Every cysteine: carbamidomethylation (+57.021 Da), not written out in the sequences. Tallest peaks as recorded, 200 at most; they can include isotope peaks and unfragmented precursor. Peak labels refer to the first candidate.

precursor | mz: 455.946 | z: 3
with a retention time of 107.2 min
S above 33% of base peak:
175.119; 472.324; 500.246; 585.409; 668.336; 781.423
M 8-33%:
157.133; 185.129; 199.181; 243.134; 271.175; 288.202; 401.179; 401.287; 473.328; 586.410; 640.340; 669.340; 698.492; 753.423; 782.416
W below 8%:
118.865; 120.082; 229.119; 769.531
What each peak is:
175.119: y1 +R
288.202: y2 +L
401.287: y3 +L
472.324: y4 +A
585.409: y5 +L
698.492: y6 +I
769.531: y7 +A
401.179: b3 +RDE
500.246: b4 +V
668.336: b6 +PA
781.423: b7 +I
271.175: y2-NH3
640.340: a6
753.423: a7
157.133: int. AI-CO
185.129: int. AI
229.119: int. EV
473.328: y4 iso1
586.410: y5 iso1
669.340: b6 iso1
Matches:
- RDEVPAILALLR, 99%
Molecular formula: C61H108N18O17; Theoretical neutral mass: 1364.8140 Da; Bonds covered: 9 of 11; Organism: Paracoccus denitrificans

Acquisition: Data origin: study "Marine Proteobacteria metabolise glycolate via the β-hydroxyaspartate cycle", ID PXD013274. The specimen is from Paracoccus denitrificans PD1222. Sample conditions: strain: PD1222; material: cells; time: mid-exponential phase; extract: SDS lysate, tryptic peptides (SP3). Digest: trypsin. Which instrument? Q Exactive.